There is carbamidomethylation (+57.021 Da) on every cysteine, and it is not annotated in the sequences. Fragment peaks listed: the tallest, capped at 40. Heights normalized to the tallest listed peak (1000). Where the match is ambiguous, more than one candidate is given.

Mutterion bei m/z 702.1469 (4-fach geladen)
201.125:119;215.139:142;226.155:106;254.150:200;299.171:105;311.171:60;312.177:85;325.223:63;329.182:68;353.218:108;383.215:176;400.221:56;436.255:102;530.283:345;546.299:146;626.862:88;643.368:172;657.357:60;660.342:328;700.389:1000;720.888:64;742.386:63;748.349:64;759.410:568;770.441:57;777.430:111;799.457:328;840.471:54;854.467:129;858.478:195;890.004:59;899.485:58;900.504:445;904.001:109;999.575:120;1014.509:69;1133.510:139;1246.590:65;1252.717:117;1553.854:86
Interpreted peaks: 312.177 = y2, 383.215 = y3, 530.283 = y4, 643.368 = y5, 700.389 = y6, 799.457 = y7, 900.504 = y8, 999.575 = y9, 1252.717 = y12, 626.862 = y12(2+), 215.139 = b2, 329.182 = b3, 400.221 = b4, 657.357 = b6, 770.441 = b7, 899.485 = b8, 1014.509 = b9, 720.888 = b13(2+), 1553.854 = b14, 777.430 = b14(2+), 854.467 = b16(2+), 904.001 = b17(2+), 311.171 = b3-H2O, 201.125 = VT internal, 254.150 = PGV internal, 299.171 = INA internal, 353.218 = PGVV internal
Putative peptide: ITNAKELEDKINALPGVVTVGLFAHR
How sure: high, 99%
Alternatives: -
Calculated monoisotopic mass: 2804.5549 Da
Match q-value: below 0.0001
Protein's organism: Aliivibrio salmonicida
Observed mass: 2804.558 Da
Stretches of unproven order: I1-T2, K5-E6, K10-A13, P15-G16, H25-R26

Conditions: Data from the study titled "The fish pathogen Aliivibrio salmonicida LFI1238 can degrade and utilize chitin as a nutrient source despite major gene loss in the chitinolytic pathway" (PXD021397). Taxonomy: Aliivibrio salmonicida LFI1238. Sample conditions: strain: LFI1238; medium: minimal medium with 1% beta-chitin as sole carbon source; time: mid-exponential phase. Proteins were proteolysed with trypsin. Recorded with HCD fragmentation (instrument: Q Exactive).